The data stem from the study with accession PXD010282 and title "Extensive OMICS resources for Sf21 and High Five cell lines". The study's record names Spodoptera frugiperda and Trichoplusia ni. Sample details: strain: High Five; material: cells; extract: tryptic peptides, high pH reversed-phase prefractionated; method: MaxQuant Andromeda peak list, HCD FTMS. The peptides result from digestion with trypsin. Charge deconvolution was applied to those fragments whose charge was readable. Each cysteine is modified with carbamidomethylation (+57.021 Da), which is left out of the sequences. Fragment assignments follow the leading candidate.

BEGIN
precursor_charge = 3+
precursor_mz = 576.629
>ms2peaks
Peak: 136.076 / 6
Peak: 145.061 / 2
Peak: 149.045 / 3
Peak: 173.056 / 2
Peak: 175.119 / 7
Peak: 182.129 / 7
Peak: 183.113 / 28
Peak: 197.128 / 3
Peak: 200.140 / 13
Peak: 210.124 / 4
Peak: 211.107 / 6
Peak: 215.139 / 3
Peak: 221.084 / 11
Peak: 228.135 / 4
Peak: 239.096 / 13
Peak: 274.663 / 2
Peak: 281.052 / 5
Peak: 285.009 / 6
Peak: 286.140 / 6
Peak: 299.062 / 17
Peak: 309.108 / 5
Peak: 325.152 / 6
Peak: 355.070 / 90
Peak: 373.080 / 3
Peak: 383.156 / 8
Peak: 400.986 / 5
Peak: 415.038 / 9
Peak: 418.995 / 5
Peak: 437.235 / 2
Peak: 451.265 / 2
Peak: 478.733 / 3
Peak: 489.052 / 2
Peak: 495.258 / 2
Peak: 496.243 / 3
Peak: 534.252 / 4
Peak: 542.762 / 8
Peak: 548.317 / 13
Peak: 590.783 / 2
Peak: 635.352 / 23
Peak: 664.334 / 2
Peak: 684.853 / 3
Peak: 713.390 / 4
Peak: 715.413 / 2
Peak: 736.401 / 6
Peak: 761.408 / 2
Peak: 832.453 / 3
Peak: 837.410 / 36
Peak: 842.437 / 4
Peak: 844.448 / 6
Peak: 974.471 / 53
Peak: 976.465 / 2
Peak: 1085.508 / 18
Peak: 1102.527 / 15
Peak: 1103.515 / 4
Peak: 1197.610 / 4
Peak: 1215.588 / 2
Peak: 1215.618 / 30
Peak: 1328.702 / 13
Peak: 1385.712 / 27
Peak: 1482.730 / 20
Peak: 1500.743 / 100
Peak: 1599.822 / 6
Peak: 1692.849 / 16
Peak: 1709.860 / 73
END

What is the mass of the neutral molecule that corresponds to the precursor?
1726.865 Da; that is (m/z − 1.00728) times 3.

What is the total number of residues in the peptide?
15 residues long.

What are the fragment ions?
- 175.119: y1+
- 451.265: y3+
- 548.317: y4+
- 274.663: y4++
- 635.352: y5+
- 837.410: y7+
- 974.471: y8+
- 1102.527: y9+
- 1215.618: y10+
- 1328.702: y11+
- 1385.712: y12+
- 1500.743: y13+
- 1599.822: y14+
- 228.135: b2+
- 590.783: b11++
- 478.733: y8-H2O++
- 1085.508: y9-NH3+
- 542.762: y9-H2O++
- 1197.610: y10-H2O+
- 684.853: y12-NH3++
- 1482.730: y13-H2O+
- 210.124: b2-H2O+
- 211.107: b2-NH3+
- 325.152: b3-H2O+
- 383.156: b4-NH3+
- 495.258: b5-H2O+
- 496.243: b5-NH3+
- 736.401: b7-H2O+
- 437.235: b8-H2O++
- 200.140: a2+
- 145.061: internal N(deam)G-CO
- 173.056: internal N(deam)G
- 286.140: internal N(deam)GL
- 136.076: imm(Y)

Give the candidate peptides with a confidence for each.
* QVN(deam)GLLQHSDSPYIR (confidence 98%)